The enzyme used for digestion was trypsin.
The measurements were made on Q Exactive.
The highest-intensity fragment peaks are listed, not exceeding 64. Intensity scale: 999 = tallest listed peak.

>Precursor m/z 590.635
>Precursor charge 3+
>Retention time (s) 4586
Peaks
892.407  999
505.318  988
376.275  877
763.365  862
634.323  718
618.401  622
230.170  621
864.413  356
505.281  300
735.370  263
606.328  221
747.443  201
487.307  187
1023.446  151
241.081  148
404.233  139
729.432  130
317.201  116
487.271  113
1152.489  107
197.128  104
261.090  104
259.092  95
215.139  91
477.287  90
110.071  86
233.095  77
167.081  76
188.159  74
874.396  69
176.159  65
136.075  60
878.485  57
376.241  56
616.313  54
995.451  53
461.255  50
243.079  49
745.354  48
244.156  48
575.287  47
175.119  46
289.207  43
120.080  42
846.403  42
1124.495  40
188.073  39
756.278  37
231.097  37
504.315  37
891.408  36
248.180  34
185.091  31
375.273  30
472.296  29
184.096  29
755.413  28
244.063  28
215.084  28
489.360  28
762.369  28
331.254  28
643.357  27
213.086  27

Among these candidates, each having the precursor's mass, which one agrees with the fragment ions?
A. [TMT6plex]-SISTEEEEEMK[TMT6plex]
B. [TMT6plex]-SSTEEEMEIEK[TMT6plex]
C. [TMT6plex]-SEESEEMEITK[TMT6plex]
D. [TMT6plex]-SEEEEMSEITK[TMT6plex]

B, sequence [TMT6plex]-SSTEEEMEIEK[TMT6plex].

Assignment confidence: confident
Fragment ions: y1 = 376.275, y2 = 505.318, y3 = 618.401, y4 = 747.443, y5 = 878.485, b1 = 317.201, b2 = 404.233, b3 = 505.281, b4 = 634.323, b5 = 763.365, b6 = 892.407, b7 = 1023.446, b8 = 1152.489, y2-H2O = 487.307, y2-H2O(2+) = 244.156, y4-H2O = 729.432, b3-H2O = 487.271, b4-H2O = 616.313, b5-H2O = 745.354, b6-H2O = 874.396, a1 = 289.207, a2 = 376.241, a3 = 477.287, a4 = 606.328, a5 = 735.370, a6 = 864.413, a7 = 995.451, a8 = 1124.495, internal TE-H2O = 213.086, internal TE = 231.097, internal EM-CO = 233.095, internal EE-H2O = 241.081, internal EM-H2O = 243.079, internal EE = 259.092, internal EM = 261.090, whole tag = 230.170